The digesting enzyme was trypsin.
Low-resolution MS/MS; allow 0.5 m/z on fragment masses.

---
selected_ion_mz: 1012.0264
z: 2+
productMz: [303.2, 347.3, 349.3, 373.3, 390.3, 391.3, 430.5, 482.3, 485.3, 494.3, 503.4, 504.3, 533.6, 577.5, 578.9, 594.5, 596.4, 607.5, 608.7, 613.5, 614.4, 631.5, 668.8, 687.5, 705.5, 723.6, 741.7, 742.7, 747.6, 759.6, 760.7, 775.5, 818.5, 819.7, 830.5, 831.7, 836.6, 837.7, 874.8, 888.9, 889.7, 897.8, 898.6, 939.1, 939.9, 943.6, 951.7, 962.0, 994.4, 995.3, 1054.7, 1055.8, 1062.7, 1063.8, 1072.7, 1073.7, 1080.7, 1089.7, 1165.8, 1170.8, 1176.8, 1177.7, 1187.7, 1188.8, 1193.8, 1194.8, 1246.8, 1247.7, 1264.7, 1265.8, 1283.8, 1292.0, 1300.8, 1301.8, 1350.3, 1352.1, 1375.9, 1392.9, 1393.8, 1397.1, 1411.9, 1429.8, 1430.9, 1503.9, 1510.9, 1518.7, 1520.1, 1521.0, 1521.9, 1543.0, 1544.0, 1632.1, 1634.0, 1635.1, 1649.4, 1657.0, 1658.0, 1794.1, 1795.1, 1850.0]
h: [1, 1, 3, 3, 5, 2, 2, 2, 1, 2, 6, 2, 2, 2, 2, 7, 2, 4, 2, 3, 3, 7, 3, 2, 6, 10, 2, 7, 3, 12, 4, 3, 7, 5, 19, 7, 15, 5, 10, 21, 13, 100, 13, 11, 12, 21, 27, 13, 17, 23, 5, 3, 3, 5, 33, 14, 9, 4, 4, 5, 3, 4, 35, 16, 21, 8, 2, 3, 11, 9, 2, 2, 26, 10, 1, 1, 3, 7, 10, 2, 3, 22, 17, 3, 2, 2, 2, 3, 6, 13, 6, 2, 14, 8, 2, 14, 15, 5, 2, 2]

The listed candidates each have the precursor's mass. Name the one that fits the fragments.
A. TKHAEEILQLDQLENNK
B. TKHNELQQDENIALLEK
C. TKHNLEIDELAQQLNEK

Final answer: C, TKHNLEIDELAQQLNEK.

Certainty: near certain
Ions assigned: 349.3 is b(3)-18; 373.3 is y(3)-17; 390.3 is y(3); 503.4 is y(4); 504.3 is y(4) iso1; 577.5 is b(5)-17; 594.5 is b(5); 613.5 is y(5)-18; 614.4 is y(5)-17; 631.5 is y(5); 705.5 is b(6)-18; 723.6 is b(6); 759.6 is y(6); 760.7 is y(6) iso1; 818.5 is b(7)-18; 830.5 is y(7); 831.7 is y(7) iso1; 836.6 is b(7); 837.7 is b(7) iso1; 874.8 is b(15)^2+; 897.8 is y(15)^2+; 939.1 is b(16)^2+; 943.6 is y(8); 951.7 is b(8); 962.0 is y(16)^2+; 1054.7 is y(9)-18; 1055.8 is y(9)-18 iso1; 1062.7 is b(9)-18; 1063.8 is b(9)-17; 1072.7 is y(9); 1073.7 is y(9) iso1; 1080.7 is b(9); 1165.8 is a(10); 1170.8 is y(10)-17; 1176.8 is b(10)-17; 1187.7 is y(10); 1188.8 is y(10) iso1; 1193.8 is b(10); 1194.8 is b(10) iso1; 1246.8 is b(11)-18; 1247.7 is b(11)-17; 1264.7 is b(11); 1265.8 is b(11) iso1; 1283.8 is y(11)-17; 1300.8 is y(11); 1301.8 is y(11) iso1; 1375.9 is b(12)-17; 1392.9 is b(12); 1411.9 is y(12)-18; 1429.8 is y(12); 1430.9 is y(12) iso1; 1503.9 is b(13)-17; 1521.0 is b(13); 1543.0 is y(13); 1544.0 is y(13) iso1; 1634.0 is b(14); 1635.1 is b(14) iso1; 1657.0 is y(14); 1658.0 is y(14) iso1; 1794.1 is y(15); 1795.1 is y(15) iso1